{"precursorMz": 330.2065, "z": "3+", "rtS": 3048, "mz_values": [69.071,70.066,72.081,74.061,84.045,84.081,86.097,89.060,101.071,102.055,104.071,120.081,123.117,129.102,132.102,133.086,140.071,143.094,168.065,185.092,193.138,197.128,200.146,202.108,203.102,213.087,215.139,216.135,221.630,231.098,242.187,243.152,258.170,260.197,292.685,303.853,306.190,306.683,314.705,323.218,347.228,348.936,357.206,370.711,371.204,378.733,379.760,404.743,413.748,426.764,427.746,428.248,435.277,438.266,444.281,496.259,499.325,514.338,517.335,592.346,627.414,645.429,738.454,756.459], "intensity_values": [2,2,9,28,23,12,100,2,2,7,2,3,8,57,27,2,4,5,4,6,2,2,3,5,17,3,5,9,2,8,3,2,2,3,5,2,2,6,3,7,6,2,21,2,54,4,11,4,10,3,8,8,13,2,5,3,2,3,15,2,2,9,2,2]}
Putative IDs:
1. TELKGLSKI (confidence 0.99)
Modified residues: none
Formula: C44H81N11O14
Monoisotopic mass: 987.5964 Da
Precursor mass error: +1.2 ppm
Share of listed intensity explained: 55%
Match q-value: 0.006
Peak identities:
mz,ion
74.061,a1
84.045,immonium E-H2O
84.081,immonium K-NH3
86.097,immonium L/I
102.055,immonium E
132.102,y1
203.102,a2
213.087,b2-H2O
216.135,int SK
231.098,b2
242.187,y2-H2O
260.197,y2
314.705,y6-NH3++
323.218,y6++
347.228,y3
379.760,y7++
428.248,int ELKG
435.277,y8-H2O++
444.281,y8++
499.325,y5-H2O
517.335,y5
627.414,y6-H2O
645.429,y6

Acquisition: The sample under study is from Homo sapiens. Experimental condition: strain: HMy2.C1R transfected with HLA-B*40:02; material: B lymphoblastoid cells; extract: HLA class I-bound peptides (W6/32 immunoaffinity, acid elution). The analysis was done without digesting the sample with a protease. Instrument = Q Exactive; fragmentation = HCD.